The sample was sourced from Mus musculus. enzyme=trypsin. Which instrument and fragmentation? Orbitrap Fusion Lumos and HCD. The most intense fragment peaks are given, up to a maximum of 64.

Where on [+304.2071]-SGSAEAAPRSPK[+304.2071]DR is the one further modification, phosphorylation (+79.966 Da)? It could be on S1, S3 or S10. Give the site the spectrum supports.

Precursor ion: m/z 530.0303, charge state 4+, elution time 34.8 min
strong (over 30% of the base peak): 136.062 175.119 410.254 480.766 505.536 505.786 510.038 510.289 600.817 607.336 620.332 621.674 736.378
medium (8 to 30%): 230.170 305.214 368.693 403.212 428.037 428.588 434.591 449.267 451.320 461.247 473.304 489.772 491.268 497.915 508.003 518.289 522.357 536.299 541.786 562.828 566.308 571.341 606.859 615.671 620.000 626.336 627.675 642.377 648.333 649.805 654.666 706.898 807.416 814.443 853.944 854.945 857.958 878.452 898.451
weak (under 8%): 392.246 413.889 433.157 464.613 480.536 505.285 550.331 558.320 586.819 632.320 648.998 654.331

Modified at S10: [+304.2071]-SGSAEAAPRS[+79.9663]PK[+304.2071]DR. The signal assigned to b4 at 607.336, y7(2+) at 620.332 and b5 at 736.378 is compatible with S10 and not with S3. Checked against b4 at 607.336, y7(2+) at 620.332 and b5 at 736.378: S10 fits, no fit for S1.

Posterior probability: 99%
Ion assignments: y1 at 175.12; y4(2+) at 410.25; y7(2+) at 620.33; y7(3+) at 413.89; y9(3+) at 461.25; b1 at 392.25; b2 at 449.27; b3 at 536.30; b4 at 607.34; b5 at 736.38; b6 at 807.42; b7 at 878.45; b9(2+) at 566.31; b10(2+) at 649.81; b13(3+) at 648.33; y7-H3PO4(2+) at 571.34; y8-H3PO4(2+) at 606.86; y9-H3PO4(2+) at 642.38; y10-H3PO4(2+) at 706.90; y13-H3PO4(2+) at 814.44; b3-H2O at 518.29; b10-H3PO4(2+) at 600.82; prec-H3PO4(4+) at 505.54; tag ion at 305.21; prec-H3PO4(4+)+i at 505.79